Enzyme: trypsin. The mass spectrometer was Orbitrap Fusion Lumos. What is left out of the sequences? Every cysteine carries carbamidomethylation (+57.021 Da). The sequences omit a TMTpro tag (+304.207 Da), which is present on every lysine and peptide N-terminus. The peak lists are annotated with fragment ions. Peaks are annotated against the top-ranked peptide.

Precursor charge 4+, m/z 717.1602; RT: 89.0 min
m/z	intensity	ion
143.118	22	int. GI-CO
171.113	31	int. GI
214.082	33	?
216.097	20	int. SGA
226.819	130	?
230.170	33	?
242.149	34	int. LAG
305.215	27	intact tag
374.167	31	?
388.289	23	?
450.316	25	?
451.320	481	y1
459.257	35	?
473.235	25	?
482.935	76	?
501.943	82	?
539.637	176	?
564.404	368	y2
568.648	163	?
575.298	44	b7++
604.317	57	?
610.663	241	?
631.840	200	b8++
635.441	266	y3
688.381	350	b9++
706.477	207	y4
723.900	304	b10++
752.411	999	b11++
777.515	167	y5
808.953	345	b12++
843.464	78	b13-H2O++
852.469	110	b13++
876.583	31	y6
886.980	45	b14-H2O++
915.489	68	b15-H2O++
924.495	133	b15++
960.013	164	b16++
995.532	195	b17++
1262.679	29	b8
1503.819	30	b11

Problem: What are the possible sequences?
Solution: RLMEEEGILAGISSGAAVAAALK (prob. 90%)

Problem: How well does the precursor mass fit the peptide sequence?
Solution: That is an error of -6.1 ppm, since the calculated m/z is 717.1645.

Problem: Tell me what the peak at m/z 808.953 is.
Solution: m/z: 808.953 | Ion: b12++ | Description: the first 12 residues (RLMEEEGILAGI), charge 2+

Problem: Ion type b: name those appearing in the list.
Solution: b7, b8, b9, b10, b11, b12, b13, b15, b16 and b17.